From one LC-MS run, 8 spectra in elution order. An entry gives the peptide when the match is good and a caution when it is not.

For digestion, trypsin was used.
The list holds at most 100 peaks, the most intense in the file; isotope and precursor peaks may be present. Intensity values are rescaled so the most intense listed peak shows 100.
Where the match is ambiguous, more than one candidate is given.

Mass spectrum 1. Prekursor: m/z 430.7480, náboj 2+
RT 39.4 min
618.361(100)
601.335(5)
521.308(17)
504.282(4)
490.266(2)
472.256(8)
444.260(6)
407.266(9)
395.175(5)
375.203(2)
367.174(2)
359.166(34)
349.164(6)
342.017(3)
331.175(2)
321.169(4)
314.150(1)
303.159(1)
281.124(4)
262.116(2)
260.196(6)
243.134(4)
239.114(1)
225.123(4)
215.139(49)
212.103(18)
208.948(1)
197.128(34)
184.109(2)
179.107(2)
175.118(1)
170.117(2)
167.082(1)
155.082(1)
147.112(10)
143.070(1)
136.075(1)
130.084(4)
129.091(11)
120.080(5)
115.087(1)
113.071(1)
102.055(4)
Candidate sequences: {"ELPNFLK": 0.90}
Calculated monoisotopic mass: 859.4804 Da; Intensity explained: 66%; Cleavages seen: 5 of 6; Measured neutral mass: 859.481 Da
Marked peaks: 102.055: a1, 120.080: F immonium, 130.084: y1-NH3, 147.112: y1, 184.109: int(PN-CO), 212.103: int(PN), 215.139: a2, 225.123: b2-H2O, 243.134: b2, 260.196: y2, 375.203: int(NFL), 407.266: y3, 472.256: int(LPNF), 504.282: y4-NH3, 521.308: y4, 601.335: y5-NH3, 618.361: y5

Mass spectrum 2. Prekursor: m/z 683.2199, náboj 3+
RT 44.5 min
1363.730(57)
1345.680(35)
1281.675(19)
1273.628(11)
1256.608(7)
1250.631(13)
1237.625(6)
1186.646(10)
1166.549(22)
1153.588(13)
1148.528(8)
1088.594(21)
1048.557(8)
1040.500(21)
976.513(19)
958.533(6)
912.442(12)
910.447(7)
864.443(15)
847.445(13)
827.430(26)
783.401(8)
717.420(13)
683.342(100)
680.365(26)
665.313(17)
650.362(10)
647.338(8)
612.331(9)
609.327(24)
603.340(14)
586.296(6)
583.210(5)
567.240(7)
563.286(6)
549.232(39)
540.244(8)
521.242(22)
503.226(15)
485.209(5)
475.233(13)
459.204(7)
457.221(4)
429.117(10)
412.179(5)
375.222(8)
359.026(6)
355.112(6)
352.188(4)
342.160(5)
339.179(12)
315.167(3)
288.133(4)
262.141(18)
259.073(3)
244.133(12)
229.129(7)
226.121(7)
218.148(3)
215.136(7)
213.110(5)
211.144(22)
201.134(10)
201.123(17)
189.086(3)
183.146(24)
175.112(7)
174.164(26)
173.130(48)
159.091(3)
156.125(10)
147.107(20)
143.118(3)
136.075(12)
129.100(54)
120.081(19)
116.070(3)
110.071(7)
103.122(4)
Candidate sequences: none found
Measured neutral mass: 2046.638 Da

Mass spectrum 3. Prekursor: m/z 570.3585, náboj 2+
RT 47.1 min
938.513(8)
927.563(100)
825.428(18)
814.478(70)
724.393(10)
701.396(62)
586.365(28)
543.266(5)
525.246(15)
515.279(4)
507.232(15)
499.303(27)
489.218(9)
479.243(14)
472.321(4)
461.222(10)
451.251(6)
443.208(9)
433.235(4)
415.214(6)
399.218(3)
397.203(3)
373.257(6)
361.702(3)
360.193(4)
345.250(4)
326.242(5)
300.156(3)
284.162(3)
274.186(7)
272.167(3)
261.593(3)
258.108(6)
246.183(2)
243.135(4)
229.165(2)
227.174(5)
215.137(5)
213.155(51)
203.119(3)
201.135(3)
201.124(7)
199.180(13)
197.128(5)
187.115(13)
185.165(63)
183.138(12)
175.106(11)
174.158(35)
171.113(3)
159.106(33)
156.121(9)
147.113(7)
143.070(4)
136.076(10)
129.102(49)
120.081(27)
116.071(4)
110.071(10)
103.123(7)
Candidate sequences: {"LVILDNVVVR": 0.95}
Calculated monoisotopic mass: 1138.7074 Da; Intensity explained: 45%; Cleavages seen: 7 of 9; Measured neutral mass: 1138.702 Da
Marked peaks: 185.165: a2, 213.155: b2, 274.186: y2, 326.242: b3, 373.257: y3, 472.321: y4, 586.365: y5, 701.396: y6, 814.478: y7, 927.563: y8

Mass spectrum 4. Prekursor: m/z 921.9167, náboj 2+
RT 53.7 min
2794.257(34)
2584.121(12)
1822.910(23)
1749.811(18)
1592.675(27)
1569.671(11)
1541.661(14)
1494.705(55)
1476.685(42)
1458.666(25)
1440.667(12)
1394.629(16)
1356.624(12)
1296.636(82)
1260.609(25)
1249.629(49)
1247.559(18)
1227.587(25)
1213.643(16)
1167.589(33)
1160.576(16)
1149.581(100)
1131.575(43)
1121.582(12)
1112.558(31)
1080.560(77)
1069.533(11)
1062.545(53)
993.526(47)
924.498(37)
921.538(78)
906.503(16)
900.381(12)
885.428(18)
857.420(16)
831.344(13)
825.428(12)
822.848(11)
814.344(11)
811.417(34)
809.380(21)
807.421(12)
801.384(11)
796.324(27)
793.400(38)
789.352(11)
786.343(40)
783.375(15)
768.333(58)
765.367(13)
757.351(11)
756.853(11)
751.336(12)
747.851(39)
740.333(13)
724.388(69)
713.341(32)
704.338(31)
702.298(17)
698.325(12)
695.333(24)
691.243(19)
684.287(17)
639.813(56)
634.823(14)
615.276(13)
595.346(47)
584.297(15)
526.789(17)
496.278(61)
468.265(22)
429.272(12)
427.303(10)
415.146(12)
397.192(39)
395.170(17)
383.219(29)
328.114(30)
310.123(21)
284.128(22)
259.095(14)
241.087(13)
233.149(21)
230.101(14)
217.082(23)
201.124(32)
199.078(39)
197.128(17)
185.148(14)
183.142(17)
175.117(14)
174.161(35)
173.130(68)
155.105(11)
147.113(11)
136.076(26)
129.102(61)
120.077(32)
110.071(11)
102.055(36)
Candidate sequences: unidentified
Measured neutral mass: 1841.819 Da

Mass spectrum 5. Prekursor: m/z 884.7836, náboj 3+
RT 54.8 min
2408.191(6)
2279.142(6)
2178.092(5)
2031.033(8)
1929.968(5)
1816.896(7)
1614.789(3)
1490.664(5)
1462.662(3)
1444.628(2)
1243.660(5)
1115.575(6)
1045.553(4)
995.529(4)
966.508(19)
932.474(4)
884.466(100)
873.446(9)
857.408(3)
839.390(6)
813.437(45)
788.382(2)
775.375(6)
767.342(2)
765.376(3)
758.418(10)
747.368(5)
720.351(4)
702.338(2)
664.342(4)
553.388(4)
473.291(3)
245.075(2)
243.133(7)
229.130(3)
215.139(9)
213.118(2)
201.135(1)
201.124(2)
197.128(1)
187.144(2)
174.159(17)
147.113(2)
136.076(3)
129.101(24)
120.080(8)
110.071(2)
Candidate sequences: unassigned
Measured neutral mass: 2651.329 Da

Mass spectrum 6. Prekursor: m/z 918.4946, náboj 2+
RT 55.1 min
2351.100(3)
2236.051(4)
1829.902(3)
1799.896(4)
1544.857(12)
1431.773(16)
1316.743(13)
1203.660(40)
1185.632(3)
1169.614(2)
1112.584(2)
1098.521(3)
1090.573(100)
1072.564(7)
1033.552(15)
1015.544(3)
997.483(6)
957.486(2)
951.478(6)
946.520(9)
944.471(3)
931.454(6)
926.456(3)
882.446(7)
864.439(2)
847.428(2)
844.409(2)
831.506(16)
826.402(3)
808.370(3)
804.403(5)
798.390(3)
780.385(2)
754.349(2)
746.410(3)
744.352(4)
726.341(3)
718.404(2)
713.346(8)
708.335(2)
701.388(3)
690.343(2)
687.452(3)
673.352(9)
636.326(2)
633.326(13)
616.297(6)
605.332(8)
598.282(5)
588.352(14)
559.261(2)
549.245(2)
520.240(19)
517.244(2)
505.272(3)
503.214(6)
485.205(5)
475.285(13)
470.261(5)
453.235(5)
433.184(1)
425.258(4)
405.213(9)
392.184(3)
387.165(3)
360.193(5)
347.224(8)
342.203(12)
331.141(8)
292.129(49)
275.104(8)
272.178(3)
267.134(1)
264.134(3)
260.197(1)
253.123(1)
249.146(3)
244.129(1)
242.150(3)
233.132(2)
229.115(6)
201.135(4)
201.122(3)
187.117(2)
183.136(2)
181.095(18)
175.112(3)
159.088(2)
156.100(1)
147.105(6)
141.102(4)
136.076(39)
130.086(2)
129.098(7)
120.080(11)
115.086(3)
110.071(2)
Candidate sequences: {"YQLDLIGSDGSVIQSIK": 0.99}
Calculated monoisotopic mass: 1834.9676 Da; Intensity explained: 60%; Cleavages seen: 9 of 16; Measured neutral mass: 1834.975 Da
Marked peaks: 130.086: y1-NH3, 136.076: Y immonium, 201.122: int(SI), 242.150: int(QL), 244.129: int(GSV), 260.197: y2, 264.134: a2, 275.104: b2-NH3, 292.129: b2, 342.203: int(LDL), 405.213: b3, 470.261: int(QLDL), 475.285: y4, 503.214: b4-NH3, 520.240: b4, 605.332: a5, 616.297: b5-NH3, 633.326: b5, 746.410: b6, 946.520: y9, 1015.544: y10-H2O, 1033.552: y10, 1072.564: y11-H2O, 1090.573: y11, 1203.660: y12, 1316.743: y13, 1431.773: y14, 1544.857: y15

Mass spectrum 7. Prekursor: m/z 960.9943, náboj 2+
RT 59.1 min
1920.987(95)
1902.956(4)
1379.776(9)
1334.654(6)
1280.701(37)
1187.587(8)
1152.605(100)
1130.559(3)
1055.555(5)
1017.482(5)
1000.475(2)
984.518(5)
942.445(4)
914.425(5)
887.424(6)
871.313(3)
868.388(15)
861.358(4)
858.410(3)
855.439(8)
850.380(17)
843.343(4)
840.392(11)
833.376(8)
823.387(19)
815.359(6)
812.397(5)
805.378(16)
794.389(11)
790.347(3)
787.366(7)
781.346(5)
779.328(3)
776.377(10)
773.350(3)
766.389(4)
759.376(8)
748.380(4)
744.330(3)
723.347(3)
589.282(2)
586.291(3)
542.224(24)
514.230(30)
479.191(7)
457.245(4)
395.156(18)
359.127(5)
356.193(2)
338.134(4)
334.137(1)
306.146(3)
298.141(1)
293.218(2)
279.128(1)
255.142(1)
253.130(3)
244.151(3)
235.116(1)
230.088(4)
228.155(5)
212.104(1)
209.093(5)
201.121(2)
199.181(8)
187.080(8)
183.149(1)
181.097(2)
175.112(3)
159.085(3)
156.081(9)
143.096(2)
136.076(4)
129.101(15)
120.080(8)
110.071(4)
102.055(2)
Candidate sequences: {"(pyro)-QPEGFVKPAESSVIFFR": 0.95}
Calculated monoisotopic mass: 1919.9781 Da; Intensity explained: 51%; Cleavages seen: 8 of 16; Measured neutral mass: 1919.974 Da
Marked peaks: 102.055: E immonium, 120.080: F immonium, 181.097: a2, 209.093: b2, 298.141: int(PAE), 338.134: b3, 395.156: b4, 514.230: a5, 542.224: b5, 984.518: y8, 1055.555: y9, 1152.605: y10, 1280.701: y11, 1379.776: y12, 1920.987: precursor

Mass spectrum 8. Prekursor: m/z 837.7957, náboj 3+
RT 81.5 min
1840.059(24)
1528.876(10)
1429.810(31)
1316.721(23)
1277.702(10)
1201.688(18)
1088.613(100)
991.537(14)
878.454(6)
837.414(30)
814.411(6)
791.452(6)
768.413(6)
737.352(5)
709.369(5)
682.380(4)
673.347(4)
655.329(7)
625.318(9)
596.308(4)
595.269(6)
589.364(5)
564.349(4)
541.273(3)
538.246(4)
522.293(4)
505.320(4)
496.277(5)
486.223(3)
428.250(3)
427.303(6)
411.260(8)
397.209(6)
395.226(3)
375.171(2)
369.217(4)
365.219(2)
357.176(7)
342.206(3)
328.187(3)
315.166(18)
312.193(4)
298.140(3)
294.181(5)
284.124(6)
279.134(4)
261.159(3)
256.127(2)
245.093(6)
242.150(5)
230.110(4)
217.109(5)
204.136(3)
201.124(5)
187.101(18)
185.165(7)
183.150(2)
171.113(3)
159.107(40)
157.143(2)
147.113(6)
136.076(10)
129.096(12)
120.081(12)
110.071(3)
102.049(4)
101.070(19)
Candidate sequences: {"SVQLDEPTLVLDLPAEVQAAFKK": 0.98}
Calculated monoisotopic mass: 2510.3632 Da; Intensity explained: 52%; Cleavages seen: 11 of 22; Measured neutral mass: 2510.365 Da
Marked peaks: 101.070: Q immonium, 120.081: F immonium, 147.113: y1, 242.150: int(QL), 294.181: int(PTL-H2O), 298.140: b3-NH3, 312.193: int(PTL), 315.166: b3, 328.187: int(VLD), 357.176: int(QLD), 397.209: int(DLPA), 411.260: int(PTLV), 428.250: b4, 486.223: int(QLDE), 496.277: y9++, 564.349: y5, 596.308: int(PAEVQA), 1088.613: y10, 1201.688: y11, 1316.721: y12, 1429.810: y13, 1528.876: y14, 1840.059: y17